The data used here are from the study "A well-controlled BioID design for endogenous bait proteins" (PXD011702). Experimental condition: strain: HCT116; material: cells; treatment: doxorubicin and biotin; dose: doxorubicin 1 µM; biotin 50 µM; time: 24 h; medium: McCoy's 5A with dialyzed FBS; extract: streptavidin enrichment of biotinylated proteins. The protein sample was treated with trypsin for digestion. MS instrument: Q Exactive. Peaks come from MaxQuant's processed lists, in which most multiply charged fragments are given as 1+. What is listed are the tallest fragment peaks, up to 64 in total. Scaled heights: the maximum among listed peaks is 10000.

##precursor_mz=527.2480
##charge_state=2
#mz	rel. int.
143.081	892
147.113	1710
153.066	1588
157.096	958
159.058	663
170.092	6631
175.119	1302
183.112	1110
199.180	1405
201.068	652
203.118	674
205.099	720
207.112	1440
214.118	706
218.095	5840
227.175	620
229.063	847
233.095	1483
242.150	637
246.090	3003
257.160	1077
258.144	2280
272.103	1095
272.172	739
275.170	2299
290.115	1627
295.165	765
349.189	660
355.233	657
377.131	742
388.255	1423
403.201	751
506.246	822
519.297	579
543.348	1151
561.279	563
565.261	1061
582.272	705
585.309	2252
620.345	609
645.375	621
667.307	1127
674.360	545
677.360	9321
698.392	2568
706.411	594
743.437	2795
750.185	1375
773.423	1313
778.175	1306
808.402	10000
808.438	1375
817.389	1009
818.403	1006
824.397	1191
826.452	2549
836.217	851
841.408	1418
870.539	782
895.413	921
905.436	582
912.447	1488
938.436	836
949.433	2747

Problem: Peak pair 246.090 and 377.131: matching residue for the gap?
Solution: Peak-to-peak difference 131.041; matches methionine (M), residue mass 131.040.

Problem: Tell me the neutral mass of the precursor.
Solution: 1052.481 Da, from (m/z − 1.00728) × 2.

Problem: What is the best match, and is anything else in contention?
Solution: NMMGTMIQK [confident, 99%]

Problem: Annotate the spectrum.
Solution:
147.11  y1
275.17  y2
388.26  y3
519.30  y4
620.35  y5
677.36  y6
808.40  y7
246.09  b2
377.13  b3
257.16  y2-H2O
258.14  y2-NH3
229.06  b2-NH3
218.10  a2
290.12  MGT internal
403.20  GTMI internal

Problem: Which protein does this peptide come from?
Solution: Nuclear factor NF-kappa-B p100 subunit (NFKB2, Q00653), residues 145 to 153.